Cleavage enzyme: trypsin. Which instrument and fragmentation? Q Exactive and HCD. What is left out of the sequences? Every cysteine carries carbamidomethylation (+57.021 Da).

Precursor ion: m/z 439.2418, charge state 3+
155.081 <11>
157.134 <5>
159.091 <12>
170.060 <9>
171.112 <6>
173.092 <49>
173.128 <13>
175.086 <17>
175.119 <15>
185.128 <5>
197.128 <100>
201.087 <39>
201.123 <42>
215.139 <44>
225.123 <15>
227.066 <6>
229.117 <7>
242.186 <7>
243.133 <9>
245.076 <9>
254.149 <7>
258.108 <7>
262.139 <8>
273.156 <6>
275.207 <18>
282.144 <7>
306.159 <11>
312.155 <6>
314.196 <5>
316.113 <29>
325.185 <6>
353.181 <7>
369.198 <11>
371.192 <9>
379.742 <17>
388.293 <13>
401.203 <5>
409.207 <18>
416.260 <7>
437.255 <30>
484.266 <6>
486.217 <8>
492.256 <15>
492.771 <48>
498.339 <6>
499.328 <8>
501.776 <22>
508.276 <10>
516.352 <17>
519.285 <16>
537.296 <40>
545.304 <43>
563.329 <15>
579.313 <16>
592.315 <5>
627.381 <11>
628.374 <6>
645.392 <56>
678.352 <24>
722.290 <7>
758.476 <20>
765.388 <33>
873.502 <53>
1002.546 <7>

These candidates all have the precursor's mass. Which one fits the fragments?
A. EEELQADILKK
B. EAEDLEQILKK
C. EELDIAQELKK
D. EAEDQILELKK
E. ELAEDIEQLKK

Select E (ELAEDIEQLKK). Ion matches (b and y): 2 for A, 5 for B, 3 for C, 3 for D and 12 for E.

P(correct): 99%
Assigned peaks: y5 at 645.392; y7 at 873.502; y8-H2O++ at 492.771; a2 at 215.139; y9++ at 537.296; y7++ at 437.255; internal-AED at 316.113; y8++ at 501.776; y6 at 758.476; y2 at 275.207; y4 at 516.352; y6++ at 379.742; b2-H2O at 225.123; y3 at 388.293; y5-H2O at 627.381; b2 at 243.133; internal-IEQ at 371.192; y4-NH3 at 499.328; internal-DIEQ at 486.217; internal-IEQ-H2O at 353.181; y8 at 1002.546; y4-H2O at 498.339; y5-H2O++ at 314.196